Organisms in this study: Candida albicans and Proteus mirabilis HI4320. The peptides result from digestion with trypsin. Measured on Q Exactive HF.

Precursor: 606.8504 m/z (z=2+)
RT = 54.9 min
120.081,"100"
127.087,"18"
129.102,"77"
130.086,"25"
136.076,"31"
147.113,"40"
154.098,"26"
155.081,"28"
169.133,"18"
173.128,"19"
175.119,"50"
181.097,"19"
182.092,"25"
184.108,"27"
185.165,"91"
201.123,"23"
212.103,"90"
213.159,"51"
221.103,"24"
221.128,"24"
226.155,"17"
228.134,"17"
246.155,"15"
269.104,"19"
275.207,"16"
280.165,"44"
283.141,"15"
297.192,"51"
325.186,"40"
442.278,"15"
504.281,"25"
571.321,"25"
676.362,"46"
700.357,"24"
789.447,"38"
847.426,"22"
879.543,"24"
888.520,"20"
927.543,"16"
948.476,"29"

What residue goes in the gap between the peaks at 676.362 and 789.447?
Gap: 113.085 | Match: leucine or isoleucine (L/I) | Residue mass: 113.084

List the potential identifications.
(+26)-QGIVLATGGGSVK
Probability correct: 90%
Alternatives: -

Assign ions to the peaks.
147.113 y1, 504.281 y6, 676.362 y8, 789.447 y9, 888.520 y10, 155.081 b1, 212.103 b2, 325.186 b3, 129.102 y1-H2O, 130.086 y1-NH3, 127.087 a1, 184.108 a2, 297.192 a3

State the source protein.
Shikimate kinase 1 (aroK, B4F0B0, Proteus mirabilis), residues 74 to 86.

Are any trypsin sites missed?
Missed sites: 0.

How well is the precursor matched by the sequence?
Error -0.9 ppm vs. calculated m/z 606.8510.

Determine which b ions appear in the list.
b1, b2 and b3.